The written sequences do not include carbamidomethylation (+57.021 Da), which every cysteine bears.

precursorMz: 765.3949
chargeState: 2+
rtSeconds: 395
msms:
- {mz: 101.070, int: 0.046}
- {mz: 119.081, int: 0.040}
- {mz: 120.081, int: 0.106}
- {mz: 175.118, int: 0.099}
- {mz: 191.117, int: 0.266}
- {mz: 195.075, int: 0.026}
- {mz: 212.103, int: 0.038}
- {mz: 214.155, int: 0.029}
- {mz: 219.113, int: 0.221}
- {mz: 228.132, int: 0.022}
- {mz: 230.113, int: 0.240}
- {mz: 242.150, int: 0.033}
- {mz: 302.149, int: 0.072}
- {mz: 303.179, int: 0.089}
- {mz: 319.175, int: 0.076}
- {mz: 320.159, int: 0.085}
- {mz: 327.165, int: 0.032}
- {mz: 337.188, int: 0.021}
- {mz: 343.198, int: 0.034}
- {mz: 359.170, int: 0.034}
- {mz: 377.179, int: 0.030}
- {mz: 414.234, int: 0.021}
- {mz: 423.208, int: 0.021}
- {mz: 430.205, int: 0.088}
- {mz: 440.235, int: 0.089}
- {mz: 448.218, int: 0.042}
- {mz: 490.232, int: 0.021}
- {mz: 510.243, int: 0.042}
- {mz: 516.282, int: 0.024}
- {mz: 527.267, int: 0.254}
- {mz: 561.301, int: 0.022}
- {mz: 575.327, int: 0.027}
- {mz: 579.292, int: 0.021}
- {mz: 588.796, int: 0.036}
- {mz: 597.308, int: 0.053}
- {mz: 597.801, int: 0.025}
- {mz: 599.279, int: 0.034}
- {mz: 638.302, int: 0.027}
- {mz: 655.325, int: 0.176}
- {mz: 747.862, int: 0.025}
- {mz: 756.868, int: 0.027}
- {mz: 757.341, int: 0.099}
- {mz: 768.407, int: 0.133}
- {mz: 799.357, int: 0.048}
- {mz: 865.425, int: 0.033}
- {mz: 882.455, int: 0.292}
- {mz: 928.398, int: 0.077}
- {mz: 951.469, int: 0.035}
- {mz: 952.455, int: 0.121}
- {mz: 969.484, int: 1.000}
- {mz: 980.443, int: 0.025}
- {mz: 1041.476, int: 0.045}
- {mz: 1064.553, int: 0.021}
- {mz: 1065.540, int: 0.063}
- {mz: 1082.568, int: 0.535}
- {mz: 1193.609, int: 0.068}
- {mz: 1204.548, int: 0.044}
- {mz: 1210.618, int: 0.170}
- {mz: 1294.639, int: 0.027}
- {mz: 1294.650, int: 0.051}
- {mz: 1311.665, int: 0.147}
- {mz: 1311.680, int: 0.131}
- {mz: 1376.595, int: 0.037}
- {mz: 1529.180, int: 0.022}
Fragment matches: 175.118 -> y1; 303.179 -> y2; 440.235 -> y3; 527.267 -> y4; 655.325 -> y5; 768.407 -> y6; 882.455 -> y7; 969.484 -> y8; 1082.568 -> y9; 1210.618 -> y10; 1311.680 -> y11; 219.113 -> b2; 320.159 -> b3; 448.218 -> b4; 561.301 -> b5; 423.208 -> y3-NH3; 510.243 -> y4-NH3; 638.302 -> y5-NH3; 865.425 -> y7-NH3; 951.469 -> y8-H2O; 952.455 -> y8-NH3; 1064.553 -> y9-H2O; 1065.540 -> y9-NH3; 1193.609 -> y10-NH3; 597.308 -> y10-NH3^2; 1294.650 -> y11-NH3; 302.149 -> b3-H2O; 430.205 -> b4-H2O; 191.117 -> a2; 212.103 -> int. TQ-H2O; 214.155 -> int. QL-CO; 228.132 -> int. NL; 230.113 -> int. TQ; 242.150 -> int. QL; 343.198 -> int. TQL; 359.170 -> int. FTQ-H2O; 377.179 -> int. FTQ; 101.070 -> Imm-Q; 120.081 -> Imm-F
Potential peptides:
- AFTQLSNLQSHQR (very strong)
Mass error: +0.4 ppm
Explained intensity: 83%
Cleavages seen: 11 of 12
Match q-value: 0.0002

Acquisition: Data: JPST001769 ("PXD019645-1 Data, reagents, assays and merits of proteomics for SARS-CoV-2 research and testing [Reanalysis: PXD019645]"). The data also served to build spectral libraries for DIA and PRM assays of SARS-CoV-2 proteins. The protein sample was treated with trypsin for digestion. Tandem mass spectra were obtained on Orbitrap Fusion Lumos.